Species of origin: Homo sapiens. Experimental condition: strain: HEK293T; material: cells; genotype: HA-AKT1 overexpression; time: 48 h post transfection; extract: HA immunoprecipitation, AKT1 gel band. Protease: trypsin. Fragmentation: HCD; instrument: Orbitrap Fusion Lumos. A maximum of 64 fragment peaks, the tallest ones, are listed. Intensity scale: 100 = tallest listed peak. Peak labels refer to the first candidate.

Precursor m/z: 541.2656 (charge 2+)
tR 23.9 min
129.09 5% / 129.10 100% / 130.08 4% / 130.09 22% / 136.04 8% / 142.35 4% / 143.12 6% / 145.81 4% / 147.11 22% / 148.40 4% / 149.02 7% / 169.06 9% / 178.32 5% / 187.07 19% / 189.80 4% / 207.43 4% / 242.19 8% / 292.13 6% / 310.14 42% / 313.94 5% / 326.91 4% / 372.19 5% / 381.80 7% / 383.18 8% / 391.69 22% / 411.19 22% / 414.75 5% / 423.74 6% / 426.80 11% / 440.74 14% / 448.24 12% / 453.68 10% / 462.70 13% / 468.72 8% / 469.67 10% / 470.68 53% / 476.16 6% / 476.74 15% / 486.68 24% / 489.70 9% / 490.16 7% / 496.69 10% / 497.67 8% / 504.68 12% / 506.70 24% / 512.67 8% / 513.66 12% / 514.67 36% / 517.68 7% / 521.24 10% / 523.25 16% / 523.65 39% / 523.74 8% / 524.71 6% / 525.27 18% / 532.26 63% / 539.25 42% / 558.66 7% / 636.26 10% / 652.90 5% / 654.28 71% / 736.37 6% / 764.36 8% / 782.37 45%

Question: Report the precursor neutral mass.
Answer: 1080.517 Da, i.e. (m/z − 1.00728) × 2.

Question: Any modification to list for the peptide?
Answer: Yes, list dioxidation on M9.

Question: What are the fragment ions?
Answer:
- 147.11: y1 +K
- 310.14: y2 +M(+31.99)
- 411.19: y3 +T
- 539.25: y5 +GA
- 654.28: y6 +D
- 782.37: y7 +K
- 391.69: y7++
- 448.24: y8++ +I
- 476.74: y9++ +G
- 187.07: b2 +EG
- 129.10: y1-H2O
- 130.09: y1-NH3
- 292.13: y2-H2O
- 521.24: y5-H2O
- 636.26: y6-H2O
- 764.36: y7-H2O
- 383.18: y7-NH3++
- 169.06: b2-H2O
- 525.27: b5-H2O
- 532.26: precursor-H2O++
- 242.19: internal IK
- 372.19: internal KDGA

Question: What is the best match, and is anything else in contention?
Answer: EGIKDGATM(+31.99)K 90%

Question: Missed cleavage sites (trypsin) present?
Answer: Missed cleavages: 1; C-terminal to K4.

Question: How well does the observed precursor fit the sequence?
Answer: Against the calculated m/z of 541.2633, the error is +4.2 ppm.

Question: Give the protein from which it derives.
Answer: RAC-alpha serine/threonine-protein kinase (AKT1, P31749), residues 298 to 307.

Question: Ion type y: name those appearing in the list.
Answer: y1, y2, y3, y5, y6, y7, y8 and y9.